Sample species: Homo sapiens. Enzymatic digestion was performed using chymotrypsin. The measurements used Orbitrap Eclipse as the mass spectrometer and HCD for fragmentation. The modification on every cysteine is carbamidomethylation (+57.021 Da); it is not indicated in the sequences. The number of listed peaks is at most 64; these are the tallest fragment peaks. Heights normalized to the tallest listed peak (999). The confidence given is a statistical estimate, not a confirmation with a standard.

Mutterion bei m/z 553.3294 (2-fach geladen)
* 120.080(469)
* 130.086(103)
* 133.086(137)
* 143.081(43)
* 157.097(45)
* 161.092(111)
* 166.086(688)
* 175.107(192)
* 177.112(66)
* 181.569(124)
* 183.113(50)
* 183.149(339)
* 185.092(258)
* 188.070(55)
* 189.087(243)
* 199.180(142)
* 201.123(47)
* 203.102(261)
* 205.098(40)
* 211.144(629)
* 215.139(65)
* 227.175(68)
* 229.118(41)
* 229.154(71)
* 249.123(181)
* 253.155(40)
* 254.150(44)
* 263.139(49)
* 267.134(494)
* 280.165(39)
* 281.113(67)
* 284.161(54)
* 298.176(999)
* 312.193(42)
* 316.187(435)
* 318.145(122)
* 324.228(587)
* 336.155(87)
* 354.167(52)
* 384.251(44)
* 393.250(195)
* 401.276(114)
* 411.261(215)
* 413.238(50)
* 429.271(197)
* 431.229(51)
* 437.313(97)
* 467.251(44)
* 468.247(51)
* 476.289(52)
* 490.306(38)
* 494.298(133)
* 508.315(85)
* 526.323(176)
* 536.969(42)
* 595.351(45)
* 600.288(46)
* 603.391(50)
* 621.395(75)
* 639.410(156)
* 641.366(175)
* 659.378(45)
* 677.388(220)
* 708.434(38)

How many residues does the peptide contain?
Peptide length = 10 residues.

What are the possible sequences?
TTLIPILSTF (99%)

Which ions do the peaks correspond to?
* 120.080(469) immonium F
* 130.086(103) none
* 133.086(137) none
* 143.081(43) none
* 157.097(45) none
* 161.092(111) int ST-CO
* 166.086(688) y1
* 175.107(192) a2
* 177.112(66) none
* 181.569(124) none
* 183.113(50) int LS-H2O
* 183.149(339) int IP-CO
* 185.092(258) b2-H2O
* 188.070(55) none
* 189.087(243) int ST
* 199.180(142) int LI-CO
* 201.123(47) int LS
* 203.102(261) b2
* 205.098(40) none
* 211.144(629) int IP
* 215.139(65) int TL
* 227.175(68) int LI
* 229.118(41) none
* 229.154(71) none
* 249.123(181) y2-H2O
* 253.155(40) none
* 254.150(44) none
* 263.139(49) none
* 267.134(494) y2
* 280.165(39) none
* 281.113(67) none
* 284.161(54) none
* 298.176(999) b3-H2O
* 312.193(42) none
* 316.187(435) b3
* 318.145(122) none
* 324.228(587) int LIP
* 336.155(87) y3-H2O
* 354.167(52) y3
* 384.251(44) none
* 393.250(195) none
* 401.276(114) a4
* 411.261(215) b4-H2O
* 413.238(50) none
* 429.271(197) b4
* 431.229(51) none
* 437.313(97) int LIPI
* 467.251(44) y4
* 468.247(51) none
* 476.289(52) none
* 490.306(38) none
* 494.298(133) none
* 508.315(85) b5-H2O
* 526.323(176) b5
* 536.969(42) none
* 595.351(45) none
* 600.288(46) none
* 603.391(50) none
* 621.395(75) b6-H2O
* 639.410(156) b6
* 641.366(175) none
* 659.378(45) y6-H2O
* 677.388(220) y6
* 708.434(38) none

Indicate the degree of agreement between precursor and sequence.
Error +1.1 ppm vs. calculated m/z 553.3288.

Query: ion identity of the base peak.
m/z 298.176 is due to b3-H2O, that is, the first 3 residues (TTL), charge 1+ after loss of water.

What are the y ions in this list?
y1, y2, y3, y4 and y6.

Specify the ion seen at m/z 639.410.
Assignment for m/z 639.410: b6, i.e. the first 6 residues (TTLIPI), charge 1+.